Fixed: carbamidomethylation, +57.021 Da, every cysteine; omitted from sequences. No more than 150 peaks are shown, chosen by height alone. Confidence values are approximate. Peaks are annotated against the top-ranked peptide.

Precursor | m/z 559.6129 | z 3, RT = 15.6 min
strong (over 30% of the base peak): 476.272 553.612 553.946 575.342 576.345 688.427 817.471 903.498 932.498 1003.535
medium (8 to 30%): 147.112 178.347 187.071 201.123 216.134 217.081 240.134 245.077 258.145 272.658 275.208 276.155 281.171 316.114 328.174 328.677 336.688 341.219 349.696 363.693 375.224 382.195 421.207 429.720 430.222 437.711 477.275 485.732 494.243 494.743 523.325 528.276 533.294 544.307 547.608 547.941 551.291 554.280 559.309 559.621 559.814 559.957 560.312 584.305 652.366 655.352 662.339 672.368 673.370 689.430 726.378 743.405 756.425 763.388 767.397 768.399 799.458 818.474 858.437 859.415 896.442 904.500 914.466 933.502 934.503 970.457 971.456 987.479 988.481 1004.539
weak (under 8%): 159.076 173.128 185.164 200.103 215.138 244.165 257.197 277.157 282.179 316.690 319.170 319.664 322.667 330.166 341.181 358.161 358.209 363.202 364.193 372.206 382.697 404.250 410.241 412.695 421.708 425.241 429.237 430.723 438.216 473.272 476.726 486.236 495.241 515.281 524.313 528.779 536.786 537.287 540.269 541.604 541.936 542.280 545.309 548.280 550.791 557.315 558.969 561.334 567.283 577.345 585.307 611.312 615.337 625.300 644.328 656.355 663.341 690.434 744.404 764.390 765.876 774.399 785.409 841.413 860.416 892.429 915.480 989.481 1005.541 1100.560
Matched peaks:
147.112,y1+ +K
275.208,y2+ +K
404.250,y3+ +E
533.294,y4+ +E
662.339,y5+ +E
763.388,y6+ +T
382.195,y6++
892.429,y7+ +E
625.300,y10++ +LED
774.399,y13++ +GLK
187.071,b2+ +EG
785.409,b7+
914.466,b8+ +E
765.876,b13++
515.281,y4-H2O+
258.145,y4-H2O++
644.328,y5-H2O+
322.667,y5-H2O++
437.711,y7-H2O++
410.241,b4-H2O+
523.325,b5-H2O+
524.313,b5-NH3+
652.366,b6-H2O+
767.397,b7-H2O+
896.442,b8-H2O+
159.076,a2+
553.612,precursor-H2O+++
358.161,internal LED
382.697,y6++ isotope
438.216,y7-H2O++ isotope
553.946,precursor-H2O+++ isotope
554.280,precursor-H2O+++ 2nd isotope
663.341,y5+ isotope
764.390,y6+ isotope
768.399,b7-H2O+ isotope
Best match: EGLKLEDETEEEKK
Posterior probability: 99%
Mods: none; Calculated mass: 1675.8152 Da; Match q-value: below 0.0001; Residues whose order the peaks leave open: L3-K4, L5-D7
Probably co-isolated: KKTDAQADEIVTVEK, 3+, precursor 558.97. Ions: b2+ 257.197, y2+ 276.155, y3+ 375.224, b4+ 473.272, y4+ 476.272, b5+ 544.307, y5+ 575.342, b6+ 672.368, y6+ 688.427, b7+ 743.405, y7+ 817.471, b8+ 858.437, y8+ 932.498, b9+ 987.479, y9+ 1003.535, b10+ 1100.560

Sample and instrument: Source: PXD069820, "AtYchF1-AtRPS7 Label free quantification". The analysed material came from Arabidopsis thaliana. The sample: material: whole seedlings; time: 11 days old. Digest: trypsin. The mass spectrometer used was Orbitrap Fusion Lumos, with HCD as the fragmentation method.